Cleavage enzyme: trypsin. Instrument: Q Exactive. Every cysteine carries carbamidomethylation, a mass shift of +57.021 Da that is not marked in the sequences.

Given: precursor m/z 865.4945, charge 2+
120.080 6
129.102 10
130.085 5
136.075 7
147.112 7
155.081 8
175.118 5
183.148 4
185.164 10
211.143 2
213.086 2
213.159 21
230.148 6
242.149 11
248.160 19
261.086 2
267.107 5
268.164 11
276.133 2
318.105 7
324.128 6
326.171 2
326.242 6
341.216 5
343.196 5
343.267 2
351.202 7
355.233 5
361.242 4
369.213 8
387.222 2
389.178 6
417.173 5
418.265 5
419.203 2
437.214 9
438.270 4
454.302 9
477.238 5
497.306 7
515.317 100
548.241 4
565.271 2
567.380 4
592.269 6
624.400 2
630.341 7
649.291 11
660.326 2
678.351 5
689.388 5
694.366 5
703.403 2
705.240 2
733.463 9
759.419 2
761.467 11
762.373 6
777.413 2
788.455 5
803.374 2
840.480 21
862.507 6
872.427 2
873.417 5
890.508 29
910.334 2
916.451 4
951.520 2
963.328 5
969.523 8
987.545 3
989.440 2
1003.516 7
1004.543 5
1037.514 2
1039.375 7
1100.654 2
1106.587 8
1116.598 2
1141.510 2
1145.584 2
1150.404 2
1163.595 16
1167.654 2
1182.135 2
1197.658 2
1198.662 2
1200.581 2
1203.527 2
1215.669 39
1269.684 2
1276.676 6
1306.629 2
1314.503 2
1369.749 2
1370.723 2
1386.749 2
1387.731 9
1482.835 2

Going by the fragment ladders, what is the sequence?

For precursor m/z 865.4945 and charge 2+: neutral mass 1728.974 Da.

Start at 19.018 (water plus a proton) and follow the y series from the C-terminus:
y1 147.112: +128.094 = K
y2 248.160: +101.048 = T
y3 361.242: +113.082 = L/I
y4 418.265: +57.023 = G
y5 515.317: +97.052 = P
y6 630.341: +115.024 = D
y8 840.480: +210.139 = a gap that may be L/I + P (this step gives no order)
y9 969.523: +129.043 = E
y10 1106.587: +137.064 = H
y11 1163.595: +57.008 = G
y12 1276.676: +113.081 = L/I
Between the last y ion and the whole peptide (MH+): 453.31 = a stretch of undetermined residues

b series, reading in from the N-terminus, initial value a proton (1.007):
b2 213.159: +212.152 = a gap that may be L/I + V (this step gives no order)
b3 326.242: +113.083 = L/I
b4 454.302: +128.060 = Q
b5 567.380: +113.078 = L/I
b6 624.400: +57.020 = G
b7 761.467: +137.067 = H
b8 890.508: +129.041 = E
b9 987.545: +97.037 = P
b11 1215.669: +228.124 = a gap that may be D + L/I, or E + V (this step gives no order)
b13 1369.749: +154.080 = a gap that may be G + P (this step gives no order)
b14 1482.835: +113.086 = L/I
Delta (MH+ - H2O - last b): 229.14 = a gap that may be K + T (this step gives no order)

Between the cleavages of b 987.545 and y 630.341, by the precursor mass: 113.10 = L/I

These singly charged ions give only part of the sequence: <gap 212.152>LQLGHEPLDPGLTK. Mass does not tell L from I, so L stands for either.

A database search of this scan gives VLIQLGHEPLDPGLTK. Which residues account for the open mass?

VL accounts for the 212.152 gap (calc. 212.152).
Its calculated mass is 1728.977 Da, and the precursor gives 1728.974.

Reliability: 0.99
Fragment annotation: 147.11 [y1 +K] | 248.16 [y2 +T] | 361.24 [y3 +L] | 418.27 [y4 +G] | 515.32 [y5 +P] | 630.34 [y6 +D] | 840.48 [y8 +PL] | 969.52 [y9 +E] | 1106.59 [y10 +H] | 1163.60 [y11 +G] | 1276.68 [y12 +L] | 759.42 [y14^2 +IQ] | 213.16 [b2 +VL] | 326.24 [b3 +I] | 454.30 [b4 +Q] | 567.38 [b5 +L] | 624.40 [b6 +G] | 761.47 [b7 +H] | 890.51 [b8 +E] | 987.55 [b9 +P] | 1100.65 [b10 +L] | 1215.67 [b11 +D] | 1369.75 [b13 +PG] | 1482.84 [b14 +L] | 129.10 [y1-18] | 130.09 [y1-17] | 230.15 [y2-18] | 497.31 [y5-18] | 951.52 [y9-18] | 1145.58 [y11-18] | 1386.75 [y13-18] | 1387.73 [y13-17] | 694.37 [y13-17^2] | 1197.66 [b11-18] | 1198.66 [b11-17] | 185.16 [a2] | 862.51 [a8] | 155.08 [internal PG] | 183.15 [internal PL-28] | 211.14 [internal PL] | 213.09 [internal DP] | 242.15 [internal IQ] | 267.11 [internal HE] | 268.16 [internal PGL] | 324.13 [internal GHE] | 326.17 [internal PLD] | 355.23 [internal LIQ] | 369.21 [internal PGLT] | 437.21 [internal LGHE]